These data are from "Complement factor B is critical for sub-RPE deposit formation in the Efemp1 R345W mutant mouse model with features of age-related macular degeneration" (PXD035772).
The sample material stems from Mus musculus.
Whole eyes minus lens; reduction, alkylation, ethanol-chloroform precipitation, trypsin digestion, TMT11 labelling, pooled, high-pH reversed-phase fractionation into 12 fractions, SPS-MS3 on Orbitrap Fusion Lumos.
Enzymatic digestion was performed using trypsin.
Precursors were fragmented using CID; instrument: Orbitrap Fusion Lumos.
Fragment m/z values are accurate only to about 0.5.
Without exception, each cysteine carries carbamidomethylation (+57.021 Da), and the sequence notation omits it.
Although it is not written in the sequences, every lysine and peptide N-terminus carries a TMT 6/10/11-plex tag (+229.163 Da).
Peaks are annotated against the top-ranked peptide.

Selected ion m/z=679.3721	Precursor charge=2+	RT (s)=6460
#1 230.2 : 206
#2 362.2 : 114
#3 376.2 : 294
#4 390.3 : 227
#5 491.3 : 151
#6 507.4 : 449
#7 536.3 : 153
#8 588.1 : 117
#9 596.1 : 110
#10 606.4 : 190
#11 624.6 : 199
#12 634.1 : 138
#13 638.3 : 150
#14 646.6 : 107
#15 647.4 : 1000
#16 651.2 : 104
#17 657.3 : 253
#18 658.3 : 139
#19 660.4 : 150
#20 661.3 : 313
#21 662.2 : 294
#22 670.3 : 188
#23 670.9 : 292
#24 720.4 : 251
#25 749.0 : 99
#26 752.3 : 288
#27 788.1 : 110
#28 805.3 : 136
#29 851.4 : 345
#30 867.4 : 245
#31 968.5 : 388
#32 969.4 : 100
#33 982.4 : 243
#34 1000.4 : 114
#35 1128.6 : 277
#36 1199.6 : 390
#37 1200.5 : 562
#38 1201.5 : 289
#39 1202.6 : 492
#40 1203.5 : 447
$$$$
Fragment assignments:
376.2 → y1
507.4 → y2
606.4 → y3
720.4 → y4
867.4 → y5
968.5 → y6
390.3 → b1
491.3 → b2
638.3 → b3
752.3 → b4
851.4 → b5
982.4 → b6
362.2 → a1
670.3 → prec-H2O(2+)
969.4 → y6+i
Match: CTFNVMK
Posterior probability: 99%
Runners-up: none
Modified residues: only the fixed ones
Matched intensity: 36%
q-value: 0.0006
Protein match: Rod cGMP-specific 3',5'-cyclic phosphodiesterase subunit alpha (Pde6a, P27664)
Residues: 77-83
Precursor neutral mass: 1356.730 Da
Stretches of unproven order: none